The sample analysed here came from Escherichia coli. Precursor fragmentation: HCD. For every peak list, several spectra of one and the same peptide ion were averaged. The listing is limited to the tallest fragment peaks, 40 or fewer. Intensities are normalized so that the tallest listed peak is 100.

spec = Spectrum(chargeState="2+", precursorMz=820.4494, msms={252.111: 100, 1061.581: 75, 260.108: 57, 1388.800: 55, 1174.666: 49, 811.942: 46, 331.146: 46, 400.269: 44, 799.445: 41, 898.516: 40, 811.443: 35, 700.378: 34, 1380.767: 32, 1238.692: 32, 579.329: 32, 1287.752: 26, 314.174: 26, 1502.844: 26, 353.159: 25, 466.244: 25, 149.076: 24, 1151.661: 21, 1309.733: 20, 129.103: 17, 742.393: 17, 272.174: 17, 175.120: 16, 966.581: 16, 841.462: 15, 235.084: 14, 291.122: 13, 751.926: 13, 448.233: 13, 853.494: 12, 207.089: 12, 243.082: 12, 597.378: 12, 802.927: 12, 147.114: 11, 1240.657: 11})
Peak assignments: 175.120 (y1 +R); 272.174 (y2 +P); 400.269 (y3 +K); 700.378 (y6 +GQD); 799.445 (y7 +V); 898.516 (y8 +V); 1061.581 (y9 +Y); 1174.666 (y10 +L); 1287.752 (y11 +L); 1388.800 (y12 +T); 1502.844 (y13 +N); 751.926 (y13(2+)); 252.111 (b2 +HN); 353.159 (b3 +T); 466.244 (b4 +L); 579.329 (b5 +L); 742.393 (b6 +Y); 841.462 (b7 +V); 235.084 (b2-NH3); 448.233 (b4-H2O); 811.443 (prec-H2O(2+)); 811.942 (prec-NH3(2+))
Possible peptides: {"HNTLLYVVGQDKPR": 0.99}
PTMs: none | Chemical formula: C73H118N22O21 | Theoretical neutral mass: 1638.8842 Da | Explained intensity: 66% | Bonds covered: 11 of 13